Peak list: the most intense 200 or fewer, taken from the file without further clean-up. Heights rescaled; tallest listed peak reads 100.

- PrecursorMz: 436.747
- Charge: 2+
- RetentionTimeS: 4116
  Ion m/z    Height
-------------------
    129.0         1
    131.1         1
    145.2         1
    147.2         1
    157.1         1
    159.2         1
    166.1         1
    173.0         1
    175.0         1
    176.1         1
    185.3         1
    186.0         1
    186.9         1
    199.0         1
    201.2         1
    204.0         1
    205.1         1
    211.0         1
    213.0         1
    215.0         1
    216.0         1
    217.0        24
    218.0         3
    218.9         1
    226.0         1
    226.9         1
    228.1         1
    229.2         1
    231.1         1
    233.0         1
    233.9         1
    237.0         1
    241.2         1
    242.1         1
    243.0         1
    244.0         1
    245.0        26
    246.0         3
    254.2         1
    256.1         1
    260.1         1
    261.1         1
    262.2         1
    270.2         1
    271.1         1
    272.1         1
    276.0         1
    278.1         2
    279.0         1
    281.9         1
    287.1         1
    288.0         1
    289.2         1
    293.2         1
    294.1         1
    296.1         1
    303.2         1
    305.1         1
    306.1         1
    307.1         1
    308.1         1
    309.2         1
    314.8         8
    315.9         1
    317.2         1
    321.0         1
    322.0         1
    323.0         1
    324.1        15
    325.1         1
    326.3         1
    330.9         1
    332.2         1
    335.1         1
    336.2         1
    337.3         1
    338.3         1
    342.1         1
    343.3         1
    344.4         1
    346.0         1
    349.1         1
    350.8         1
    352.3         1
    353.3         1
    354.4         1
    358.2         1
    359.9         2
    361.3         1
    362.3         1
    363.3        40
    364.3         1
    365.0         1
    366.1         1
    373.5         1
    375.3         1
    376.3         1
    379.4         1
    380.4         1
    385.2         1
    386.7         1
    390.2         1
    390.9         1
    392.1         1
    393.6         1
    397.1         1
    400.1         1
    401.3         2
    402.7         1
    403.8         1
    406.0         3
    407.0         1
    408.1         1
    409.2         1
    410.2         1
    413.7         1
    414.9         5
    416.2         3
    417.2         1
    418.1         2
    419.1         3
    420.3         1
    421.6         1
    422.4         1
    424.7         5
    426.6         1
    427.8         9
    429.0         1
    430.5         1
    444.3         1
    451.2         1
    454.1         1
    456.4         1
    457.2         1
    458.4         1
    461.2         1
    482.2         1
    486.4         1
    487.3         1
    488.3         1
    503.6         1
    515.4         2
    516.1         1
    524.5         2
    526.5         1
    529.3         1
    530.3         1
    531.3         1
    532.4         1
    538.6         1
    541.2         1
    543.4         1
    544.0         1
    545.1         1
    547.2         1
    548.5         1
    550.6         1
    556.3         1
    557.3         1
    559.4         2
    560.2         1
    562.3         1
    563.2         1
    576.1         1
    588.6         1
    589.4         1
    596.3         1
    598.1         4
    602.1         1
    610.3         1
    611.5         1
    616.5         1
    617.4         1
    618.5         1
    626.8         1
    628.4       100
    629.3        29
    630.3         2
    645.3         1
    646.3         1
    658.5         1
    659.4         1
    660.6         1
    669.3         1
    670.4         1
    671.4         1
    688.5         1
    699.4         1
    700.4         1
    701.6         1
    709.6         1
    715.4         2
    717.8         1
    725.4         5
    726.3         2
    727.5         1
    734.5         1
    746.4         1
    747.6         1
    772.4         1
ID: FPPDVIGK
Certainty: near certain, 99%
Theoretical neutral mass: 871.4804 Da
Intensity explained: 68%
Backbone bonds with an ion: 3 of 7
From protein: Iron complex transport system substrate-binding protein (HNR31_001418, A0A7V9Z5X2)
Protein positions: 140-147
Protein's organism: Thermaerobacillus caldiproteolyticus
Stretches of unproven order: P3-G7
Peak labels: 628.4 y6, 363.3 y7^2, 629.3 y6 isotope, 245.0 b2, 217.0 a2, 324.1 b3-18, 427.8 prec-18^2, 314.8 y6^2, 725.4 y7, 726.3 b7, 727.5 b7 isotope

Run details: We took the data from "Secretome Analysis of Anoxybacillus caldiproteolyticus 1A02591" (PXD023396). Species sampled: Thermaerobacillus caldiproteolyticus. Conditions of this sample: strain: 1A02591; material: culture supernatant (secretome); medium: casein medium (0.3% casein, 0.2% yeast extract, artificial seawater, pH 7.5); time: 12 h growth at 55°C; extract: TCA/acetone precipitated proteins, trypsin digest; genome: JAEILW000000000. Proteolysis: trypsin. MS instrument: LTQ Orbitrap Elite | fragmentation: CID. Fragment masses are of low resolution, good to about 0.5 m/z.